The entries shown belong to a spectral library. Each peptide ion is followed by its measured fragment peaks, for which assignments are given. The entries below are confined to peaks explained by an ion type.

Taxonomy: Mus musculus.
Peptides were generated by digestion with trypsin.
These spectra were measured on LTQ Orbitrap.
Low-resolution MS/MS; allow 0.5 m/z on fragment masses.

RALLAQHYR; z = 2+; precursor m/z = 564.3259
  175.21:7% "y(1)+"
  475.42:4% "y(3)+"
  477.47:13% "b(8)++"
  486.26:3% "y(8)++"
  525.45:4% "b(5)+"
  555.78:100% "prec-H2O++"
  636.51:4% "b(6)-NH3+"
  653.50:12% "b(6)+"
  674.42:7% "y(5)+"
  773.58:3% "b(7)-NH3+"
  900.64:7% "y(7)+"
  953.58:18% "b(8)+"
  971.60:21% "y(8)+"
  972.57:3% "y(8)+ isotope"
Posterior probability: 0.99